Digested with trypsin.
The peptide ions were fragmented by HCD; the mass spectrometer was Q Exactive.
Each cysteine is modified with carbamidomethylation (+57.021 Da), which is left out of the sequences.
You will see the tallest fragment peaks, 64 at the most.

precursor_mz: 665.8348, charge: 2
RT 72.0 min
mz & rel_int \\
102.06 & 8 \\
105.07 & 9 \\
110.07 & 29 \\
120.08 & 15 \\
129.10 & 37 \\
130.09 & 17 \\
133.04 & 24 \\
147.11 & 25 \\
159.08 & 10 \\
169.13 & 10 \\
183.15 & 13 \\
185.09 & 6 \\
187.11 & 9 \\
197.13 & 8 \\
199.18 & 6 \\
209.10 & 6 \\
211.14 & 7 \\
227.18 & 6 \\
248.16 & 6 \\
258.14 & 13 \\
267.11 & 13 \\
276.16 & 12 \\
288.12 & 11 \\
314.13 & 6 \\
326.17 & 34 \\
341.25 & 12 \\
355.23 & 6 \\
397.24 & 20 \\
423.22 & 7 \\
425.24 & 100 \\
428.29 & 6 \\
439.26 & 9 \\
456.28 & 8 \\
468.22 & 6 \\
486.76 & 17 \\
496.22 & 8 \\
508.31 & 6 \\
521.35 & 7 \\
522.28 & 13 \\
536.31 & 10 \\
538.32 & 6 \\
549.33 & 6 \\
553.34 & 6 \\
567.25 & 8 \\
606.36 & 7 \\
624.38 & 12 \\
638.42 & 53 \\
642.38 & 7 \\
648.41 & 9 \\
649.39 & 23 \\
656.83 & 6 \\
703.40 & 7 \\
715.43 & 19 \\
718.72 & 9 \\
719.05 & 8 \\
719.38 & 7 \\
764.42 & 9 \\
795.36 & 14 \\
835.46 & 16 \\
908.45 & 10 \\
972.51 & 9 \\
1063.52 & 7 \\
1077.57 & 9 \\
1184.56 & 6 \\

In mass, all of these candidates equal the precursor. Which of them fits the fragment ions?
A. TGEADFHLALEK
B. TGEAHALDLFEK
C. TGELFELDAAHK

B

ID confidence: 99%
Annotation: 102.06 imm E; 110.07 imm H; 120.08 imm F; 129.10 y1-H2O; 130.09 y1-NH3; 147.11 y1; 159.08 b2; 258.14 y2-H2O; 276.16 y2; 288.12 b3; 423.22 y3; 468.22 a5; 486.76 y8++; 496.22 b5; 522.28 y9++; 536.31 y4; 567.25 b6; 656.83 precursor-H2O++; 764.42 y6; 795.36 b8; 835.46 y7; 908.45 b9; 972.51 y8; 1184.56 b11